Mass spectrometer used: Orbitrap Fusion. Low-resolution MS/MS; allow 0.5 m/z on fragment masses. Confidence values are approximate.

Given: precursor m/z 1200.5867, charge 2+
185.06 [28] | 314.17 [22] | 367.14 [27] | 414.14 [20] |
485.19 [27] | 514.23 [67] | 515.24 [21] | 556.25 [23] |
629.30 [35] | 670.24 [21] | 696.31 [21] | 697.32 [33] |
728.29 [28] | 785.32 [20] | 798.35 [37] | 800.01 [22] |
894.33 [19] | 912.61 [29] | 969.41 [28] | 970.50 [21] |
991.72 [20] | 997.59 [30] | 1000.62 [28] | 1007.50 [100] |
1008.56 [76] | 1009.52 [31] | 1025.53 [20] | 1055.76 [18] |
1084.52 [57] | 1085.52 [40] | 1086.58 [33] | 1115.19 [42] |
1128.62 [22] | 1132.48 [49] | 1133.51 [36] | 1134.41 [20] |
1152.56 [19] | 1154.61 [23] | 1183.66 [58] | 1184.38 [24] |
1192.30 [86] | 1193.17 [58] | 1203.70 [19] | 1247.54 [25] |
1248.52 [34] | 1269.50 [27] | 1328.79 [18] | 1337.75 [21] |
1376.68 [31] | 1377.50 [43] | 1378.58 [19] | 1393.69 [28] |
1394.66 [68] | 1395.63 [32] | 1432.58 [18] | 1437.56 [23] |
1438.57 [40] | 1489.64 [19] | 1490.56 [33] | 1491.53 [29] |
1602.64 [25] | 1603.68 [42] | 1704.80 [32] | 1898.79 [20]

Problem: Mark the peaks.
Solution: 185.06 is y1 | 514.23 is y4 | 629.30 is y5 | 728.29 is y6 | 969.41 is y8 | 1132.48 is y9 | 1247.54 is y10 | 1376.68 is y11 | 1489.64 is y12 | 1602.64 is y13 | 697.32 is b7 | 798.35 is b8 | 485.19 is b5-H2O | 894.33 is b9-NH3 | 1007.50 is b10-NH3 | 515.24 is y4 M+1 | 970.50 is y8 M+1 | 1008.56 is b10-NH3 M+1 | 1133.51 is y9 M+1

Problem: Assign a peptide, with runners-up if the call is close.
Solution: TATQTGHTLLEDYQIVDNSQR(+10) (0.99)

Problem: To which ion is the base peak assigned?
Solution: It is b10-NH3 at m/z 1007.50: the first 10 residues (TATQTGHTLL), charge 1+ after loss of ammonia.

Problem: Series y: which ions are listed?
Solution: y1, y4, y5, y6, y8, y9, y10, y11, y12 and y13.

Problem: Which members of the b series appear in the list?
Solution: b7 and b8.

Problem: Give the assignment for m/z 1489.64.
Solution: The identity of the m/z 1489.64 peak is y12: the last 12 residues (LEDYQIVDNSQR), charge 1+.